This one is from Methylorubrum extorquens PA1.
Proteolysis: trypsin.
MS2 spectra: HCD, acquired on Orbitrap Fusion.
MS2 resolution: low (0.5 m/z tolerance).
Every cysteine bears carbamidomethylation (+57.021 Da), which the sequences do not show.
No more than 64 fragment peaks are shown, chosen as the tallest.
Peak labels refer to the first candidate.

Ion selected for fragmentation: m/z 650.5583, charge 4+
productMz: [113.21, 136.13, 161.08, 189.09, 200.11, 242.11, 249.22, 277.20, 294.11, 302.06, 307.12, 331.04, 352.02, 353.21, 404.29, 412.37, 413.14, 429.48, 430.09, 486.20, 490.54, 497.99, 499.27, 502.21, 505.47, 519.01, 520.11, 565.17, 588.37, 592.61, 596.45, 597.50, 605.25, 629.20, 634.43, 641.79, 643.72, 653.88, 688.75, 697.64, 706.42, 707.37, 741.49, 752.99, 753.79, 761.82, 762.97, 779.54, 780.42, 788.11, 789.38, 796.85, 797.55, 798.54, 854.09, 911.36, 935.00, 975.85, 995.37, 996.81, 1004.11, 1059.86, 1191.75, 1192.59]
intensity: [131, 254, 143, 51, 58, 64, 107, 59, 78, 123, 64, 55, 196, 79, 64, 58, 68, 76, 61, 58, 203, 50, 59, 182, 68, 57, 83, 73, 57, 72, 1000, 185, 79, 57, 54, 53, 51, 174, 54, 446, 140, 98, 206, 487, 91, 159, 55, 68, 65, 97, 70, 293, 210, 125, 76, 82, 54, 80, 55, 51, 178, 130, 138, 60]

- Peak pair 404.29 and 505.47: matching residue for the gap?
  Taking the difference yields 101.18, in agreement with threonine (T), residue mass 101.05.

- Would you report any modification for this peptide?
  No, nothing to report.

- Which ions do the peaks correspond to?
  y4 at 404.29, y5 +T at 505.47, y7 +HV at 741.49, y9++ +TH at 490.54, y11 +PD at 1191.75, y11++ at 596.45, y12++ +D at 653.88, y13++ +S at 697.64, y15++ +AQ at 796.85, y17++ +DI at 911.36, y18++ +E at 975.85, y19++ +G at 1004.11, b2 +GM at 189.09, b3 +Y at 352.02, b7 at 779.54, y15-H2O++ at 788.11, a2 at 161.08, y14++ or b21+++ at 761.82, imm. Y at 136.13, y11 isotope at 1192.59

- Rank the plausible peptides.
  1. GMYIQGEDIAQSDPDTHHVTSGLK | near certain

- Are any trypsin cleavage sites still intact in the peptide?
  Count: 0.

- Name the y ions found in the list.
  y4, y5, y7, y9, y11, y12, y13, y15, y17, y18 and y19.